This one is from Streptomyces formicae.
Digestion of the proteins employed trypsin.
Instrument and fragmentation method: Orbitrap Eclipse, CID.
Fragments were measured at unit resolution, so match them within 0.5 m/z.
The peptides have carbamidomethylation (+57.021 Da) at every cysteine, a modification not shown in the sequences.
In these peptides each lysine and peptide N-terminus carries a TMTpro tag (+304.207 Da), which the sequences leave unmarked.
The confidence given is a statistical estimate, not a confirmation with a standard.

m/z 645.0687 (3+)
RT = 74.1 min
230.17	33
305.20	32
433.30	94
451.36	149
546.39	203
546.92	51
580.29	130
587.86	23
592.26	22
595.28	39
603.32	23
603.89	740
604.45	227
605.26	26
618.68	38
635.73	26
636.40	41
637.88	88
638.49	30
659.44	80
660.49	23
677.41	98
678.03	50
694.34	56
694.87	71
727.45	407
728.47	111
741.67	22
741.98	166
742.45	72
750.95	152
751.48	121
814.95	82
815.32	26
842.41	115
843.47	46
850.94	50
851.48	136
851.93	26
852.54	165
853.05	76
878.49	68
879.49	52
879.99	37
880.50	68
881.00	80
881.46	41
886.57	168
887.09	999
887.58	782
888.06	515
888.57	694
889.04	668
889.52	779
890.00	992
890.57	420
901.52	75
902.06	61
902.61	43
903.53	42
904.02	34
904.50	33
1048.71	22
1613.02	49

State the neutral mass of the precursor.
In daltons, 1932.184, from (m/z − 1.00728) × 3.

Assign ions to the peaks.
mz,ion
451.36,y1
580.29,y2
727.45,y3
842.41,y4
637.88,y5++
694.34,y6++
750.95,y7++
433.30,b1
546.39,b2
659.44,b3
603.89,b5++
677.41,b6++
741.98,b7++ or y7-H2O++
660.49,b3 M+1
728.47,y3 M+1
843.47,y4 M+1

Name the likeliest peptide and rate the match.
#1 QLIKDFEK	0.99